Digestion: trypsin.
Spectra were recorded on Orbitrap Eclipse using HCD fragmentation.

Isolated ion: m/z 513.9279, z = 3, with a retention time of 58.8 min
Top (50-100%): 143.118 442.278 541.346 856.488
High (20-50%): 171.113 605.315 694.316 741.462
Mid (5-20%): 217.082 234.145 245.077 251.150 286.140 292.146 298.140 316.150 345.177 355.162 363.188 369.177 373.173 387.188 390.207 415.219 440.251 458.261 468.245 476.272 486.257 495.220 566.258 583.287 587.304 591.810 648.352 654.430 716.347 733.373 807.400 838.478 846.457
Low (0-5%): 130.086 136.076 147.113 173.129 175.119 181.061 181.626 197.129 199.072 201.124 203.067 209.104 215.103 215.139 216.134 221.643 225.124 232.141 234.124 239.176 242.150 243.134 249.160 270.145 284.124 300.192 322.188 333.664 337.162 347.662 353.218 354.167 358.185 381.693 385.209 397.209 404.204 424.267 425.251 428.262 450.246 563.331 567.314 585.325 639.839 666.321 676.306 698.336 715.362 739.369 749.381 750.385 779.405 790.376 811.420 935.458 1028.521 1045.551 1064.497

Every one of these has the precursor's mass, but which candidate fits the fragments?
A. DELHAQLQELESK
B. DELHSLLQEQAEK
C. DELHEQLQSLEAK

A, that is, DELHAQLQELESK.

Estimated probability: 99%
Explained peaks:
- y1+, 147.113
- y2+, 234.145
- y3+, 363.188
- y4+, 476.272
- y5+, 605.315
- y6+, 733.373
- y7+, 846.457
- y9+, 1045.551
- y10++, 591.810
- y11++, 648.352
- b2+, 245.077
- b4+, 495.220
- b5+, 566.258
- b6+, 694.316
- b6++, 347.662
- b7+, 807.400
- b7++, 404.204
- b8+, 935.458
- b9+, 1064.497
- y1-NH3+, 130.086
- y2-H2O+, 216.134
- y3-H2O+, 345.177
- y4-H2O+, 458.261
- y5-H2O+, 587.304
- y6-H2O+, 715.362
- y6-NH3+, 716.347
- y6-H2O++, 358.185
- y7-NH3++, 415.219
- y9-NH3+, 1028.521
- y11-NH3++, 639.839
- b6-H2O+, 676.306
- b7-NH3+, 790.376
- a2+, 217.082
- a6+, 666.321
- a7+, 779.405
- LHA internal, 322.188
- HAQ internal, 337.162
- LHAQ internal, 450.246
Further peaks fit a co-eluting peptide: AVDSLVPIGR/2 at m/z 513.80, with b2+ 171.113, y1+ 175.119, y2+ 232.141, b3+ 286.140, b4+ 373.173, y4+ 442.278, b5+ 486.257, y5+ 541.346, b6+ 585.325, y6+ 654.430, y7+ 741.462, y8+ 856.488